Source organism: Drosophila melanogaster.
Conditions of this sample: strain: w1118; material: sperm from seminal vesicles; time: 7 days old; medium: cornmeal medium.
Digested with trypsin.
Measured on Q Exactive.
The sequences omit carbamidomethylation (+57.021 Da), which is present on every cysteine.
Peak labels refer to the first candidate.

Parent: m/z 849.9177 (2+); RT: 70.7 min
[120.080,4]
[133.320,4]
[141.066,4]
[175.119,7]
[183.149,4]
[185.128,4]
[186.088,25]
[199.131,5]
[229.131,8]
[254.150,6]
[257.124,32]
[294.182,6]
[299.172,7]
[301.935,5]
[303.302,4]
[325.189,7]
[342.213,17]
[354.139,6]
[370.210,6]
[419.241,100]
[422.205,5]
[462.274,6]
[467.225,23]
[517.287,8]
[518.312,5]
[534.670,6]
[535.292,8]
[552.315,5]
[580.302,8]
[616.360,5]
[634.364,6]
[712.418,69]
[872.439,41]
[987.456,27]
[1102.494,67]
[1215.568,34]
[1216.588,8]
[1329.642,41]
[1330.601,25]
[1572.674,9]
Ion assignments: 175.119 = y1 +R, 419.241 = y3 +PF, 518.312 = y4 +V, 712.418 = y6 +PP, 872.439 = y7 +C, 987.456 = y8 +D, 1102.494 = y9 +N(deam), 1215.568 = y10 +L, 1329.642 = y11 +N, 186.088 = b3 +GGA, 257.124 = b4 +A, 370.210 = b5 +L, 467.225 = b6-NH3, 580.302 = b7-NH3, 229.131 = a4, 342.213 = a5, 185.128 = int. AL, 294.182 = int. PPV, 299.172 = int. ALN, 120.080 = immonium F
Candidates:
* GGAALNLN(deam)DCPPVPFR (confident, 99%)
PTMs: deamidation on N8
Formula: C74H115N21O23S
Calculated mass: 1697.8195 Da
Precursor mass error: +0.8 ppm
Explained intensity: 79%
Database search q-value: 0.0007
Taxon: Drosophila melanogaster
Measured neutral mass: 1697.821 Da